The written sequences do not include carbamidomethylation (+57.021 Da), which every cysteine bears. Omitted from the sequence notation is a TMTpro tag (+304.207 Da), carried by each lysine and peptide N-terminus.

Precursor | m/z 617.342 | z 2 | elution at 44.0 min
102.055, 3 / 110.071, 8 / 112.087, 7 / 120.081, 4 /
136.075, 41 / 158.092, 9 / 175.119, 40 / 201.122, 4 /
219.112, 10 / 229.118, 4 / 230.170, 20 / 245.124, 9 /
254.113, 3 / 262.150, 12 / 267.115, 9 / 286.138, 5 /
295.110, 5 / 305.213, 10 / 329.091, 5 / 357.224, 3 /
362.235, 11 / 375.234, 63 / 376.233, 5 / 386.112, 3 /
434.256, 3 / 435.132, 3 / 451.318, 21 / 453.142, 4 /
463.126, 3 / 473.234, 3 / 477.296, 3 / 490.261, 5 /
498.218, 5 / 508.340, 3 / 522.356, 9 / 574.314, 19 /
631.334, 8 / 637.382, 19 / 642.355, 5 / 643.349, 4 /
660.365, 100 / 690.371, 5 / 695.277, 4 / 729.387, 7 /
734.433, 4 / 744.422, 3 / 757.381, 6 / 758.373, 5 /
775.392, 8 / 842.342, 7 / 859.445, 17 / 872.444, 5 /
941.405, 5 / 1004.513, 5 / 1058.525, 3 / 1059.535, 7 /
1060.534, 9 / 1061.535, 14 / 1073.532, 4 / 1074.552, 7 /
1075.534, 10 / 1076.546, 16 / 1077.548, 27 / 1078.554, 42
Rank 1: GPN(+0.98)GLDLSR (prob. 0.99)
Chemical formula: C46[13C]7H89N13[15N]2O18
Cleavages seen: 8 of 8
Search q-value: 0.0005
Protein: Photosystem II CP43 reaction center protein (psbC, P56778)
Annotated peaks:
112.087: immonium R-NH3
158.092: y1-NH3
175.119: y1
201.122: LS internal
229.118: LD internal
245.124: y2-NH3
262.150: y2
286.138: N(+0.98)GL internal
305.213: tag ion
357.224: y3-H2O
362.235: b1
375.234: y3
473.234: y4-NH3
490.261: y4
498.218: PN(+0.98)GLD internal
574.314: b3
631.334: b4
642.355: y6-H2O
660.365: y6
744.422: b5
757.381: y7-H2O
758.373: y7-NH3
775.392: y7
859.445: b6
872.444: y8

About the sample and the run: The sample derives from Arabidopsis thaliana. Sample conditions: material: seedlings; medium: MS solid medium. Digested with trypsin. MS2 spectra: HCD, acquired on Q Exactive HF.